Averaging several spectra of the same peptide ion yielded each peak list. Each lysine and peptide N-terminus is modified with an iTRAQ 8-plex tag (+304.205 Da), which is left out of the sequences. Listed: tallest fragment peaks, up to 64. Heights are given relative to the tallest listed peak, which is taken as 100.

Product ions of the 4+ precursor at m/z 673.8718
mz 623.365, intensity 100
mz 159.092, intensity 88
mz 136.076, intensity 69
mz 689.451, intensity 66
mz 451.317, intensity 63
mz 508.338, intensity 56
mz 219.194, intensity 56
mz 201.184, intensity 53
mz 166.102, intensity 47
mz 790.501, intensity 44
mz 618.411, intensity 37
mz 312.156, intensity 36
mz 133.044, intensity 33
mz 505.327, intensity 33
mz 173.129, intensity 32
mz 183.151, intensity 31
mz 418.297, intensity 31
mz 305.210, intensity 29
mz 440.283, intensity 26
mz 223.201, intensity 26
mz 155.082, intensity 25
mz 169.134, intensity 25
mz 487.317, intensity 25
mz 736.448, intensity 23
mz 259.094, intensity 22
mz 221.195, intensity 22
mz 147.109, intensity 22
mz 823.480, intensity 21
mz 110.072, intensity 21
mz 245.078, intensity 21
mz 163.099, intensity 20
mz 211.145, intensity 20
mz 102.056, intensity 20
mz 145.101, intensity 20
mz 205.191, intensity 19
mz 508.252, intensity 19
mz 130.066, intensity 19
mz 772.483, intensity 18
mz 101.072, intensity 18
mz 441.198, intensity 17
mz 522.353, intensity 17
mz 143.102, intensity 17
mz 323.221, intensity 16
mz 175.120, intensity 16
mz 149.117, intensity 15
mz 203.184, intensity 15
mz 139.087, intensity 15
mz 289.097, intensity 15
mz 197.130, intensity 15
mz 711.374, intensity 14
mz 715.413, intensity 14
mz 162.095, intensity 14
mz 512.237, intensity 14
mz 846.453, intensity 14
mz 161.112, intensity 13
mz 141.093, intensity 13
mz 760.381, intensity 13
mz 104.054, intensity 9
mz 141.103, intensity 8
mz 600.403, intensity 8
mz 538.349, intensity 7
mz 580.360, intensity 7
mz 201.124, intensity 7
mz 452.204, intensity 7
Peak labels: y1 +K at 451.317; y2 +G at 508.338; y3 +N(+0.98) at 623.365; y4 +L at 736.448; y5 +S at 823.480; b1 +L at 418.297; b2 +S at 505.327; b3 +L at 618.411; b4 +A at 689.451; b5 +T at 790.501; b2-H2O at 487.317; b3-H2O at 600.403; b5-H2O at 772.483; internal PVD at 312.156; internal PVDE at 441.198; internal PVDEA at 512.237; E immonium at 102.056; W immonium at 159.092; cleaved tag at 305.210
Match: LSLATPVDEAWDGPLSLN(+0.98)GK
Estimated confidence: near certain, 99%
Elemental formula: C107[13C]14H194N28[15N]2O38 | Species: Escherichia coli | Order not shown by the fragments: P6-L15

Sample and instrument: The sample derives from Escherichia coli. The technique used to fragment the peptides was HCD.